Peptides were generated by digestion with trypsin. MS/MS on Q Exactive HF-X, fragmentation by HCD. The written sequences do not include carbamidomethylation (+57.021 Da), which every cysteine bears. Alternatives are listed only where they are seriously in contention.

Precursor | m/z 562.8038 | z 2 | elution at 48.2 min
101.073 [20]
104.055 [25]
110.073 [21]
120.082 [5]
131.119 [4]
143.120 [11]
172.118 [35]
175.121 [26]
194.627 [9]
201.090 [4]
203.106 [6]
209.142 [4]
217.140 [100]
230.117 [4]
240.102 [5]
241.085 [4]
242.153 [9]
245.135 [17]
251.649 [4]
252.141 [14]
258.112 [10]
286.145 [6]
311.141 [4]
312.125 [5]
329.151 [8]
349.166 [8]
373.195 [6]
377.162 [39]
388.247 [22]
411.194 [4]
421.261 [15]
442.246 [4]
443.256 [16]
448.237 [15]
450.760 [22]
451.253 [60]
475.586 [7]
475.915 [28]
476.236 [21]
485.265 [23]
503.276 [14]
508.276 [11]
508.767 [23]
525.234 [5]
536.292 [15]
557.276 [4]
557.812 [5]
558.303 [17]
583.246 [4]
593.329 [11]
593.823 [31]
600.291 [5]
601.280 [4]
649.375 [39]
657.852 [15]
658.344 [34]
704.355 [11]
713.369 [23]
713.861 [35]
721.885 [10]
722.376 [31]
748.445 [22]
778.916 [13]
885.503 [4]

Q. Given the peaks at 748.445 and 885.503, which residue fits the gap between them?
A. For a gap of 137.058, the match is histidine (H), with residue mass 137.059.

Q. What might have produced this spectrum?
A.
1) [Gln->pyro-Glu]-QQHVIDVFR	very strong

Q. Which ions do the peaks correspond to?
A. [(175.121, "y1"), (421.261, "y3"), (536.292, "y4"), (649.375, "y5"), (748.445, "y6"), (885.503, "y7"), (443.256, "y7^2"), (240.102, "b2"), (377.162, "b3"), (476.236, "b4"), (349.166, "a3"), (448.237, "a4"), (101.073, "Imm-Q"), (110.073, "Imm-H"), (120.082, "Imm-F")]

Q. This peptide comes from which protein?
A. 23S rRNA (Uracil(1939)-C(5))-methyltransferase RlmD (CNY62_10250, A0A1D2LG05, Brochothrix thermosphacta), residues 101 to 109 (other genes whose proteins hold it: 1).

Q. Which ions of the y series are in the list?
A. y1, y3, y4, y5, y6 and y7.

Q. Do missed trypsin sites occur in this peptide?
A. No.